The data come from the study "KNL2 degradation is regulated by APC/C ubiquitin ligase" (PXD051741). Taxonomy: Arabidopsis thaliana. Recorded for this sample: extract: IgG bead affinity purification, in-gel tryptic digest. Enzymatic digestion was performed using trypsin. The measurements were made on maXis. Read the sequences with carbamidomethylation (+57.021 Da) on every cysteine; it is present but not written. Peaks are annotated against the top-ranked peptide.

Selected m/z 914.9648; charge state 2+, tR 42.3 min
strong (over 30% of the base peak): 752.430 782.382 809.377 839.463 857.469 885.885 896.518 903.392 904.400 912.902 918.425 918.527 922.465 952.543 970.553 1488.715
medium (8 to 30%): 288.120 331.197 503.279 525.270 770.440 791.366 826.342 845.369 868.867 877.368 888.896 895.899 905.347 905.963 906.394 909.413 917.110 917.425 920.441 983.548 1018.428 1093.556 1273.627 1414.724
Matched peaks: 331.20 (y3 +SPK) | 896.52 (y8) | 983.55 (y9 +S) | 1488.72 (y14) | 905.96 (precursor-H2O²⁺)
Sequence: LNIDTDSSSPQNIISPK 0.90
Formula: C77H129N21O30; Theoretical neutral mass: 1827.9214 Da; Mass error: -3.5 ppm; Matched intensity: 11%; Bond coverage: 4 of 16; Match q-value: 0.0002; Residues the ladder does not order: L1-I3, D4-S8, P10-I14, S15-K17